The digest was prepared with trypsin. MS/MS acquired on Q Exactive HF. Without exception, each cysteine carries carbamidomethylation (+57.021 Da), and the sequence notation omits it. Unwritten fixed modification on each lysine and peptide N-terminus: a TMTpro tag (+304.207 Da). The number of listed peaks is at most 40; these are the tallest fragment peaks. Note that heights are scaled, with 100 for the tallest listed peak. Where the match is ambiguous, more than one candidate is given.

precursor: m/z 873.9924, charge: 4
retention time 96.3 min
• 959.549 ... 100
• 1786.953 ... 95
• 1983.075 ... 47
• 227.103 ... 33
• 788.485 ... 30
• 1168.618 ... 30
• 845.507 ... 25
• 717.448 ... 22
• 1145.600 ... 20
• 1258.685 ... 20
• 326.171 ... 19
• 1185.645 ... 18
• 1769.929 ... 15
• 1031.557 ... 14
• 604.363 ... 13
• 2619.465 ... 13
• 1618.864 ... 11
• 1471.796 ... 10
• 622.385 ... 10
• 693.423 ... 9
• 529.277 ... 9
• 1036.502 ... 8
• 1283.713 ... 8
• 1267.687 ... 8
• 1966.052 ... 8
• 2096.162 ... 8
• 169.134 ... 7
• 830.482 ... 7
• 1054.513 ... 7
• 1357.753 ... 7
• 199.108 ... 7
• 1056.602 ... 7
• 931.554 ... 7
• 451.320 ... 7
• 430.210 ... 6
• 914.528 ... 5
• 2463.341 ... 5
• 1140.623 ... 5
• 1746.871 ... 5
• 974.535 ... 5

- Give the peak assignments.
  y1 +K (451.320), y3 +GN (622.385), y4 +A (693.423), y5 +H (830.482), y7 +GS (974.535), y8 +G (1031.557), y9 +N (1145.600), y10 +I (1258.685), y11 +V (1357.753), y12 +N (1471.796), y13 +F (1618.864), y15 +PA (1786.953), y17 +PV (1983.075), y18 +L (2096.162), b3 +IAD (604.363), b4 +L (717.448), b5 +A (788.485), b6 +G (845.507), b7 +N (959.549), b8 +P (1056.602), b9 +E (1185.645), y15-NH3 (1769.929), y17-NH3 (1966.052), b9-NH3 (1168.618), a7 (931.554), internal PE-CO (199.108), internal PE (227.103), internal PEV (326.171), internal PAFN (430.210), internal PAFNV (529.277)

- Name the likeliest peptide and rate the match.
  1. IADLAGNPEVILPVPAFNVINGGSHAGNK 99%

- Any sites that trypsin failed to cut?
  The peptide contains none.